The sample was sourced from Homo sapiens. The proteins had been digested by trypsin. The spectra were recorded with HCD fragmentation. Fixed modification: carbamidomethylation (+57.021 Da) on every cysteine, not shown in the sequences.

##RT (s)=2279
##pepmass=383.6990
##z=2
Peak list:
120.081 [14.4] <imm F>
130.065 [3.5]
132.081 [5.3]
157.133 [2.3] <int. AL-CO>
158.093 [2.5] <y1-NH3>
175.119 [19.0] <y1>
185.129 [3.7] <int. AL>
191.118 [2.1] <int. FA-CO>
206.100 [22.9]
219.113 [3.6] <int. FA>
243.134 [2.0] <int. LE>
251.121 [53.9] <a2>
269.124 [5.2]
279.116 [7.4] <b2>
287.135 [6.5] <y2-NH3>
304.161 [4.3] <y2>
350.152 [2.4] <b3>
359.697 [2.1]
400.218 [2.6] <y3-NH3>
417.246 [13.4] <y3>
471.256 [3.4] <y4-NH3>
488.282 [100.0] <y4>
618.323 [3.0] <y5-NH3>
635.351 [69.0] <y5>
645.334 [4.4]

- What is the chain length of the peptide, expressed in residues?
  Length: 6 residues.

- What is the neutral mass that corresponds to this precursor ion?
  From (m/z − 1.00728) × 2 we get 765.383 Da.

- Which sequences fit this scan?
  * MFALER: 99%

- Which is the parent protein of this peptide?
  Isochorismatase domain-containing protein 1 (ISOC1, Q96CN7), residues 246 to 251.

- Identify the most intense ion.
  The signal at m/z 488.282 corresponds to y4, namely the last 4 residues (ALER), charge 1+.

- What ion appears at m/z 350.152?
  The ion b3 gives the peak at m/z 350.152; it corresponds to the first 3 residues (MFA), charge 1+.

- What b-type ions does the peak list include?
  b2 and b3.